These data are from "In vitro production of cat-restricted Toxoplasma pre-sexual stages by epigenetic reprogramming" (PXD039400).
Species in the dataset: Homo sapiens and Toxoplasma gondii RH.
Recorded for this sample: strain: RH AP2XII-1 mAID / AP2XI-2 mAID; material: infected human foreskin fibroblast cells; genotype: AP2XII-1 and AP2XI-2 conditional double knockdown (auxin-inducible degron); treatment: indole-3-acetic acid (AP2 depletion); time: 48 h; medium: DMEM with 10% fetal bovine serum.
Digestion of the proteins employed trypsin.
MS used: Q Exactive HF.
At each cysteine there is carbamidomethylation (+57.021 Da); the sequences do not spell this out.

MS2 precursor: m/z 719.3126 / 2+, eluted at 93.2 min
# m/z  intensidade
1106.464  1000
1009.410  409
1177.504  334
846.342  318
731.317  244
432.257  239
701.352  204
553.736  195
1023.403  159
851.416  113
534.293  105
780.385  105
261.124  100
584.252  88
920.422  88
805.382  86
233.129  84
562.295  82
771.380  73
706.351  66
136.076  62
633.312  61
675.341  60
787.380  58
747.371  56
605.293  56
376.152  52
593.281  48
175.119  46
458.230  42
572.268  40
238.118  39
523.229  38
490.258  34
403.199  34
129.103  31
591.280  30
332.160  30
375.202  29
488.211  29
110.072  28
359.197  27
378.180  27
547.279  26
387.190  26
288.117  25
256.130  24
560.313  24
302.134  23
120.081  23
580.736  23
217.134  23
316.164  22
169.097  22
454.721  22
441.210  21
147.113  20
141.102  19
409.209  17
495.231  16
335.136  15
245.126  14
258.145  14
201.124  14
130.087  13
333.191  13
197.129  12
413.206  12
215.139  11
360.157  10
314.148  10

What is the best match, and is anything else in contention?
1. YPAPYDFCNYK (confident)

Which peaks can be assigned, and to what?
[(147.11, "y1"), (584.25, "y4"), (731.32, "y5"), (846.34, "y6"), (1009.41, "y7"), (1106.46, "y8"), (553.74, "y8(2+)"), (1177.50, "y9"), (261.12, "b2"), (332.16, "b3"), (129.10, "y1-18"), (130.09, "y1-17"), (580.74, "y9-17(2+)"), (314.15, "b3-18"), (233.13, "a2"), (141.10, "internal PA-28"), (169.10, "internal PA"), (376.15, "internal PYD"), (120.08, "imm. F"), (136.08, "imm. Y")]